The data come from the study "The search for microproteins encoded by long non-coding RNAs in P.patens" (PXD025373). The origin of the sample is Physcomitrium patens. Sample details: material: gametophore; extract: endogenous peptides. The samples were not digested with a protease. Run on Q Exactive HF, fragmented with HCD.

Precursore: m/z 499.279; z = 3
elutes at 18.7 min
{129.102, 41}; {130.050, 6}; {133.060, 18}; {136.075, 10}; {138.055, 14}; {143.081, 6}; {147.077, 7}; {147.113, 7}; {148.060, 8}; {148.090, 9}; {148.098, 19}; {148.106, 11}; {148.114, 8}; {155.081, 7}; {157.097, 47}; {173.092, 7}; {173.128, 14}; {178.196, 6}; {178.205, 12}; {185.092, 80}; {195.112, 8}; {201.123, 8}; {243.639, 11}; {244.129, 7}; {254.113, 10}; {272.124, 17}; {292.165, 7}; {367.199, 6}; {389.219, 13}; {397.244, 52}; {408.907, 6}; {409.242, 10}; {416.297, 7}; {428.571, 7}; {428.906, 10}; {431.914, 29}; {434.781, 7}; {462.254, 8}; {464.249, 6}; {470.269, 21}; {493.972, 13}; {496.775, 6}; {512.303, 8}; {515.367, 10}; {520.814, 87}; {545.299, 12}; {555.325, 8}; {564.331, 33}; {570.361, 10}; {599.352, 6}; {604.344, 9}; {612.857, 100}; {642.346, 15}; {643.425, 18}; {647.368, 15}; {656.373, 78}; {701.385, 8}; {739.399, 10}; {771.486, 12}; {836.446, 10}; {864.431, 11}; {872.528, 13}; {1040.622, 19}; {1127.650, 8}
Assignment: SPSPSPATQQVRLK
ID confidence: 0.99
Mods: none; Chemical formula: C64H110N20O21; Theoretical neutral mass: 1494.8154 Da; Intensity explained: 61%; Backbone bonds with an ion: 11 of 13; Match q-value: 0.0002; Organism: Physcomitrium patens
Peak identities:
{129.102, 41} [y1-H2O]; {130.050, 6} [?]; {133.060, 18} [?]; {136.075, 10} [?]; {138.055, 14} [?]; {143.081, 6} [?]; {147.077, 7} [?]; {147.113, 7} [y1]; {148.060, 8} [?]; {148.090, 9} [?]; {148.098, 19} [?]; {148.106, 11} [?]; {148.114, 8} [?]; {155.081, 7} [int(AT-H2O)]; {157.097, 47} [a2]; {173.092, 7} [int(AT)]; {173.128, 14} [?]; {178.196, 6} [?]; {178.205, 12} [?]; {185.092, 80} [b2]; {195.112, 8} [?]; {201.123, 8} [?]; {243.639, 11} [?]; {244.129, 7} [a3]; {254.113, 10} [b3-H2O]; {272.124, 17} [b3]; {292.165, 7} [?]; {367.199, 6} [?]; {389.219, 13} [?]; {397.244, 52} [?]; {408.907, 6} [y11(3+)]; {409.242, 10} [?]; {416.297, 7} [y3]; {428.571, 7} [?]; {428.906, 10} [?]; {431.914, 29} [?]; {434.781, 7} [?]; {462.254, 8} [?]; {464.249, 6} [?]; {470.269, 21} [y13(3+)]; {493.972, 13} [?]; {496.775, 6} [?]; {512.303, 8} [y9-NH3(2+)]; {515.367, 10} [y4]; {520.814, 87} [y9(2+)]; {545.299, 12} [?]; {555.325, 8} [y10-H2O(2+)]; {564.331, 33} [y10(2+)]; {570.361, 10} [?]; {599.352, 6} [?]; {604.344, 9} [y11-NH3(2+)]; {612.857, 100} [y11(2+)]; {642.346, 15} [?]; {643.425, 18} [y5]; {647.368, 15} [y12-H2O(2+)]; {656.373, 78} [y12(2+)]; {701.385, 8} [?]; {739.399, 10} [?]; {771.486, 12} [y6]; {836.446, 10} [?]; {864.431, 11} [?]; {872.528, 13} [y7]; {1040.622, 19} [y9]; {1127.650, 8} [y10]